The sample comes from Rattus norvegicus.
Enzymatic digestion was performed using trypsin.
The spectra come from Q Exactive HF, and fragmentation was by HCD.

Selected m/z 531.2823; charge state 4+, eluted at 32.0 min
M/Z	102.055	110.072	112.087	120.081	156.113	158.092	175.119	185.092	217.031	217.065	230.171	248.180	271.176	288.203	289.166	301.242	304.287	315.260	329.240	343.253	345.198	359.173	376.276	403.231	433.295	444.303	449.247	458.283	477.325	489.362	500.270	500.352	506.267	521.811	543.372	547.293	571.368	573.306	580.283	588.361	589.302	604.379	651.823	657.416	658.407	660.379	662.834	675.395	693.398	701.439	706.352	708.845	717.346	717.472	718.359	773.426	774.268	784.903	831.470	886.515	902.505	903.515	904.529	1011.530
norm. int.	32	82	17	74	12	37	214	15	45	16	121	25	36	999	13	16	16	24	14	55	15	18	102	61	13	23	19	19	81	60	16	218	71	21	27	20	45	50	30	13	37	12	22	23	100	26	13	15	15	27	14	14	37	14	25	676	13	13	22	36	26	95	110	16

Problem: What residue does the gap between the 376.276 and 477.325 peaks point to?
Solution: With a residue mass of 101.048, threonine (T) matches the gap of 101.049.

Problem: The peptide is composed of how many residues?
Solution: It has 15 residues.

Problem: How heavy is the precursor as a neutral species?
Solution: 2121.100 Da; that is (m/z − 1.00728) times 4.

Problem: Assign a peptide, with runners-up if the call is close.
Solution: [TMT6plex]-ISLC[Carbamidomethyl]HGNPSFSSETK[TMT6plex] (confident, 99%)

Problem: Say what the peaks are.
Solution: 376.276 y1 | 477.325 y2 | 693.398 y4 | 343.253 b1 | 543.372 b3 | 449.247 b6(2+) | 1011.530 b7 | 506.267 b7(2+) | 588.361 y3-H2O | 675.395 y4-H2O | 547.293 y8-H2O(2+) | 589.302 b9-H2O(2+) | 662.834 b10-H2O(2+) | 706.352 b11-H2O(2+) | 315.260 a1 | 102.055 Imm-E | 110.072 Imm-H | 120.081 Imm-F | 230.171 intact tag

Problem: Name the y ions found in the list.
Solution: y1, y2 and y4.

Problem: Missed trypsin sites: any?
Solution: Zero.

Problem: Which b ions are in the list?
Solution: b1, b3, b6 and b7.

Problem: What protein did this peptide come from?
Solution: Murinoglobulin-1 (Mug1, Q03626), residues 266 to 280.